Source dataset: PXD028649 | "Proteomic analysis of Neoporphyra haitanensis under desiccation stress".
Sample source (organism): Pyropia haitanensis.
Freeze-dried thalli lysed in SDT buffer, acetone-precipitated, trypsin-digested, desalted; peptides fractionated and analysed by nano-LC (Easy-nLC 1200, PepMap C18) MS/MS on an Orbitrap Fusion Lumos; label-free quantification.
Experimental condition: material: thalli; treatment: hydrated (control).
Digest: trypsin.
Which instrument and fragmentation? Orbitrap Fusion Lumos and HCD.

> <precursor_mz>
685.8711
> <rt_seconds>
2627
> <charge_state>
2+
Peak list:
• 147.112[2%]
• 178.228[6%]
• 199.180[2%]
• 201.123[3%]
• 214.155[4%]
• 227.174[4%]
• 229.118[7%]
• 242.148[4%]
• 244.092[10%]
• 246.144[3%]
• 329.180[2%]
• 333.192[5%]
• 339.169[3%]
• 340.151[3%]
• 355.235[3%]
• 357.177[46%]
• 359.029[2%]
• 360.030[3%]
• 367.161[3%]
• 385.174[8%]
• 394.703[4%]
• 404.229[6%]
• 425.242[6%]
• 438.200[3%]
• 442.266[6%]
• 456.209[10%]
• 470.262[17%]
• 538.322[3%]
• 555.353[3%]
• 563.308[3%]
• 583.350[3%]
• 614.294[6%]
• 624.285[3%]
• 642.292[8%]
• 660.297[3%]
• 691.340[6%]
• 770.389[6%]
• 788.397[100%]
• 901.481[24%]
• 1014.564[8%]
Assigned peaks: {"y1+": 147.112, "y2+": 333.192, "y3+": 404.229, "y6+": 691.340, "y7+": 788.397, "y7++": 394.703, "y8+": 901.481, "y9+": 1014.564, "b2+": 229.118, "b3+": 357.177, "b4+": 470.262, "b5+": 583.350, "y7-H2O+": 770.389, "y10-NH3++": 563.308, "b3-H2O+": 339.169, "b3-NH3+": 340.151, "a2+": 201.123, "a3+": 329.180, "a4+": 442.266, "a5+": 555.353, "internal-LL-CO": 199.180, "internal-QL-CO": 214.155, "internal-LL": 227.174, "internal-QL": 242.148, "internal-DQ": 244.092, "internal-QLL": 355.235, "internal-PGTE": 385.174, "internal-PGTEA": 456.209, "internal-PGTEAW": 642.292}
Leading candidate: LDQLLPGTEAWK
ID confidence: near certain
PTMs: none
Chemical formula: C63H99N15O19
Theoretical neutral mass: 1369.7242 Da
Error: +2.5 ppm
Matched intensity: 88%
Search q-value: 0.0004
Neutral mass: 1369.728 Da